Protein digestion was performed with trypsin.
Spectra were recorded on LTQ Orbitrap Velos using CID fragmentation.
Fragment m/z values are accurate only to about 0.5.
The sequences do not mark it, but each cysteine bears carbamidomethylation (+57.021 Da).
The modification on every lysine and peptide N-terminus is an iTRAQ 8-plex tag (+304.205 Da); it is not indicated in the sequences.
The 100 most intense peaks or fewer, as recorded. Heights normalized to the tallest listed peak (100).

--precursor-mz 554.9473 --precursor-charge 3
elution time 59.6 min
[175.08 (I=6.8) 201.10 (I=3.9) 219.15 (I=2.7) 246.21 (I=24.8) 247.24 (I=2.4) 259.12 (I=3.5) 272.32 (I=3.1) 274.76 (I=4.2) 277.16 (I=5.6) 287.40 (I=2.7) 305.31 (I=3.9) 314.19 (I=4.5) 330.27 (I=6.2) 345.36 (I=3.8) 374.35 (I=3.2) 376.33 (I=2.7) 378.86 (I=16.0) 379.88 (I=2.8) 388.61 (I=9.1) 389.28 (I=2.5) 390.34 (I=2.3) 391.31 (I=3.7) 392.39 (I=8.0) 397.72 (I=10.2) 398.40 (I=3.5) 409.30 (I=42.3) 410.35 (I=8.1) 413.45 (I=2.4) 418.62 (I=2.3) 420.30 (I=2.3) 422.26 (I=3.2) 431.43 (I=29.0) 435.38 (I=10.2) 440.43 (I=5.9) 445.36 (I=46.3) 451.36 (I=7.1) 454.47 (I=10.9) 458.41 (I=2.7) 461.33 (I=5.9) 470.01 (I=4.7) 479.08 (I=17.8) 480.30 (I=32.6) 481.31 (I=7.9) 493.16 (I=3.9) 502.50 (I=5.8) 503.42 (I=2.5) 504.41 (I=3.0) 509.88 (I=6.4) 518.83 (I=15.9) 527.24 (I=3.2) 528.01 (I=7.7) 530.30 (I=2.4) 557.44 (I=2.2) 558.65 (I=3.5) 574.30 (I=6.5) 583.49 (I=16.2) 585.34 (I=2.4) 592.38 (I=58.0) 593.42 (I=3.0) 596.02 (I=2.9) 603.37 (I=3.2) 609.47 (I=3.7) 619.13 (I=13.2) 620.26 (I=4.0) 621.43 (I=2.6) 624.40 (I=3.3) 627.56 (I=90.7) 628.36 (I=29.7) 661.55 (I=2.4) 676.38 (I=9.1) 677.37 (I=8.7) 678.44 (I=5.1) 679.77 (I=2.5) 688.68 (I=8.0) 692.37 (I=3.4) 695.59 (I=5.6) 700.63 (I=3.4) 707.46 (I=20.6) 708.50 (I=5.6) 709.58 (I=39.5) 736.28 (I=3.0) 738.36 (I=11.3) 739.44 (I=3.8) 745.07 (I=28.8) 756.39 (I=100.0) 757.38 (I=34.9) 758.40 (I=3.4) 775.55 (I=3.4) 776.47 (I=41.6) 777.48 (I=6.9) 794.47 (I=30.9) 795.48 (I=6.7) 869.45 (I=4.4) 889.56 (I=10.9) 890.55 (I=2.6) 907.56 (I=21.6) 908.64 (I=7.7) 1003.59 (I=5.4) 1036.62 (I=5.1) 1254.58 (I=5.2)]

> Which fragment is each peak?
175.08  y1+ +R
246.21  y2+ +A
409.30  y3+ +Y
480.30  y4+ +A
756.39  y6+ +EM[Oxidation]
378.86  y6++
869.45  y7+ +I
435.38  y7++
479.08  y8++ +S
392.39  b1+ +S
707.46  b4+ +SLD
794.47  b5+ +S
397.72  b5++
907.56  b6+ +I
454.47  b6++
1036.62  b7+ +E
518.83  b7++
709.58  b10++ +M[Oxidation]AY
745.07  b11++ +A
391.31  y3-H2O+
738.36  y6-H2O+
461.33  b2-H2O+
776.47  b5-H2O+
889.56  b6-H2O+
445.36  b6-H2O++
583.49  b8-H2O++
619.13  b9-H2O++
451.36  a2+
592.38  b3+ or b8++
410.35  y3+ isotope
481.31  y4+ isotope
708.50  b4+ isotope
739.44  y6-H2O+ isotope
757.38  y6+ isotope
777.48  b5-H2O+ isotope
795.48  b5+ isotope
890.55  b6-H2O+ isotope
908.64  b6+ isotope

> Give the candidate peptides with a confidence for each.
  SSLDSIEM[Oxidation]AYAR [almost certain, 99%]

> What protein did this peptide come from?
Nuclear pore complex protein Nup93 (Nup93, Q66HC5, Rattus norvegicus), residues 176 to 187.

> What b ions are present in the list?
b1, b4, b5, b6, b7, b10 and b11.